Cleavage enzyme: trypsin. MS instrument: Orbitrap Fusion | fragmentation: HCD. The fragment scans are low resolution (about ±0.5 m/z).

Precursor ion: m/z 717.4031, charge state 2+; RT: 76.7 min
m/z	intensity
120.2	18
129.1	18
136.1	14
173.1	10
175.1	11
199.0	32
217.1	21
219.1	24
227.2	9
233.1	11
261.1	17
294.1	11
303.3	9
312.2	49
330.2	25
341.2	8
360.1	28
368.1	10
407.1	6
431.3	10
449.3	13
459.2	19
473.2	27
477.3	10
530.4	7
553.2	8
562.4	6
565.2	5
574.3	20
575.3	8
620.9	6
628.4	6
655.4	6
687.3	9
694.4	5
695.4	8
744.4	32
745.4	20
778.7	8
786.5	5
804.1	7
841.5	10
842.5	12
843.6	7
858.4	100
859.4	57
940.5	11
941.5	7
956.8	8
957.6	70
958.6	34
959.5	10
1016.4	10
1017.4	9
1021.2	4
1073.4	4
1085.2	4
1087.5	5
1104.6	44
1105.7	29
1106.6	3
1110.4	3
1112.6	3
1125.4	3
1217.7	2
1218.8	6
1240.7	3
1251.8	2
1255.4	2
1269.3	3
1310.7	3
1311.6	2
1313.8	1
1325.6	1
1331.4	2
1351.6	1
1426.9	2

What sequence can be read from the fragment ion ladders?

Precursor: m/z 717.4031; charge: 2+; neutral mass: 1432.792 Da.

y series, read from the C-terminus, starting from water plus a proton (19.018):
y(n) 303.3: +284.3 = a gap (could be F + H, or H + M(+15.99), or K/Q + R, in either order)
y(n) 360.1: +56.8 = G
y(n) 473.2: +113.1 = L/I
y(n) 574.3: +101.1 = T
y(n) 687.3: +113.0 = L/I
y(n) 744.4: +57.1 = G
y(n) 858.4: +114.0 = N
y(n) 957.6: +99.2 = V
y(n) 1104.6: +147.0 = F
y(n) 1217.7: +113.1 = L/I
Mass difference, last y ion to MH+: 216.1 = a gap (could be C + L/I, or D + T, or E + S, in either order)

b ladder, read from the N-terminal end, beginning with a proton (1.007):
b2 217.1: +216.1 = a gap (could be C + L/I, or D + T, or E + S, in either order)
b3 330.2: +113.1 = L/I
b4 477.3: +147.1 = F

Putting the steps together: <216.1>LFVNGLTLG<284.3>. This is not a full sequence. Leu and Ile weigh the same, so both are written L.

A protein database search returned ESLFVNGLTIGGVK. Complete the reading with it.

ES weighs 216.075, for the gap of 216.1.
GVK weighs 284.185, for the gap of 284.3.
Calculated mass 1432.793 Da; observed 1432.792 Da.

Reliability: 0.99
Fragment assignments: 120.2 immonium F; 129.1 y1-H2O; 199.0 b2-H2O; 217.1 b2; 303.3 y3; 312.2 b3-H2O; 330.2 b3; 360.1 y4; 459.2 b4-H2O; 473.2 y5; 477.3 b4; 553.2 y11 2+; 574.3 y6; 575.3 y6 iso1; 687.3 y7; 744.4 y8; 745.4 y8 iso1; 841.5 y9-NH3; 842.5 b8-H2O; 843.6 b8-H2O iso1; 858.4 y9; 859.4 y9 iso1; 940.5 y10-NH3; 941.5 y10-NH3 iso1; 957.6 y10; 958.6 y10 iso1; 1087.5 y11-NH3; 1104.6 y11; 1105.7 y11 iso1; 1217.7 y12